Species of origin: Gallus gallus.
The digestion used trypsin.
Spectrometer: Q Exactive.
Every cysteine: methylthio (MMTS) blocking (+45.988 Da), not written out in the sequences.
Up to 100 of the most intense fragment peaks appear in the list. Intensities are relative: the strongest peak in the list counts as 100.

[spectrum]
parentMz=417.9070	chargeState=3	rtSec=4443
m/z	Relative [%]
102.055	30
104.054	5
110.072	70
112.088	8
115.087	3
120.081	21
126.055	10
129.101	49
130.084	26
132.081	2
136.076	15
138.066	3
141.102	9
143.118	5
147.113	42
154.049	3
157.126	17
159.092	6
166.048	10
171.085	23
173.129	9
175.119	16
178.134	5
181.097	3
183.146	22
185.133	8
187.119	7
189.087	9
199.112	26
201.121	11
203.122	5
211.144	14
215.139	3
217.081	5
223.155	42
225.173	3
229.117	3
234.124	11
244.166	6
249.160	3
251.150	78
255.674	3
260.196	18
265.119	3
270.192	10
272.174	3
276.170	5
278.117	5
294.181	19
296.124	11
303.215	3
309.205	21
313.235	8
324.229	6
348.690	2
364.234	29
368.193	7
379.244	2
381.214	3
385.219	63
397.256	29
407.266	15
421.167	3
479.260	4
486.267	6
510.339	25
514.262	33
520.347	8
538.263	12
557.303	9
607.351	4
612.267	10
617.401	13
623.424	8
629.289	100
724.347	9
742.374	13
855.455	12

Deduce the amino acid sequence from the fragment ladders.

The precursor is at m/z 417.9070, its charge is 3+, and its neutral mass is 1250.699 Da.

Reading from the C-terminal end, the y series starts at water plus a proton (19.018):
y1 147.113: +128.095 = K
y2 260.196: +113.083 = L/I
y3 397.256: +137.060 = H
y4 510.339: +113.083 = L/I
y5 623.424: +113.085 = L/I
From the last y ion up to MH+: 628.28 = a gap, left open

b series (read from the N-terminus; start 1.007, a proton):
b2 270.192: +269.185 = possibly L/I + R (order not shown)
b3 385.219: +115.027 = D
b4 514.262: +129.043 = E
b5 629.289: +115.027 = D
b6 742.374: +113.085 = L/I
b7 855.455: +113.081 = L/I
MH+ - H2O - last b ion: 378.24 = a gap, left open

Reading, N- to C-terminus: <269.185>DEDLLHLK (unresolved stretches are given as masses). Read L as L or I.

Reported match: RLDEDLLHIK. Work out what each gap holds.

RL weighs 269.185, for the gap of 269.185.
Calculated mass 1250.698 Da; observed 1250.699 Da.

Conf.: 99%
Fragment matches: 102.055 [E immonium], 110.072 [H immonium], 112.088 [R-17 immonium], 129.101 [y1-18], 130.084 [y1-17], 147.113 [y1], 255.674 [y4^2+], 260.196 [y2], 270.192 [b2], 364.234 [int(LLH)], 368.193 [b3-17], 379.244 [y3-18], 385.219 [b3], 397.256 [y3], 479.260 [int(DLLH)], 486.267 [a4], 510.339 [y4], 514.262 [b4], 612.267 [b5-17], 623.424 [y5], 629.289 [b5], 742.374 [b6], 855.455 [b7]